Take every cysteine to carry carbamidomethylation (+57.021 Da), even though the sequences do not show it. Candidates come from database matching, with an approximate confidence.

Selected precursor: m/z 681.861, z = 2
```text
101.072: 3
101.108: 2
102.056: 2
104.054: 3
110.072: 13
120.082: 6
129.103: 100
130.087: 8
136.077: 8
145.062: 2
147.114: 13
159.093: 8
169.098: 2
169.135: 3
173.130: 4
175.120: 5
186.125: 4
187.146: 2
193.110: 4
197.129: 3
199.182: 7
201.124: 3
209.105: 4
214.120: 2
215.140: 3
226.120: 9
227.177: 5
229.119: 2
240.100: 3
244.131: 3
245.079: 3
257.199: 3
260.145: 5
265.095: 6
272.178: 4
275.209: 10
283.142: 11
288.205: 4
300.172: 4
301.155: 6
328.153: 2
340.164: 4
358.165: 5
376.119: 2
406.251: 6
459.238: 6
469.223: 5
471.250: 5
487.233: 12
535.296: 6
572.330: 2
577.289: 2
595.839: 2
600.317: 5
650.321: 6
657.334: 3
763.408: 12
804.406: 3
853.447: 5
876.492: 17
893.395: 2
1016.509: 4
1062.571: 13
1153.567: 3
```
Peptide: GDKWIIDEMKK
Confidence: near certain
Calculated mass: 1361.7013 Da
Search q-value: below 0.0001
Organism: Candida albicans
Order not shown by the fragments: G1-D2
Peak annotations:
129.103  y1-H2O
876.492  y7
147.114  y1
1062.571  y8
763.408  y6
487.233  b4
283.142  b3-H2O
275.209  y2
130.087  y1-NH3
159.093  imm. W
650.321  y5
459.238  a4
535.296  y4
301.155  b3
406.251  y3
469.223  b4-H2O
600.317  b5
358.165  internal IDE
471.250  internal IIDE
104.054  imm. M
257.199  y2-H2O
102.056  imm. E
595.839  y9++
376.119  internal DEM
101.108  imm. K
145.062  a2

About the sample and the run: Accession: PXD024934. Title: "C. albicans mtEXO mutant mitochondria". The origin of the sample is Candida albicans. The sample: material: isolated mitochondria; extract: FASP trypsin digest. Protein digestion was performed with trypsin. Tandem mass spectra were obtained on LTQ Orbitrap Elite by means of HCD fragmentation.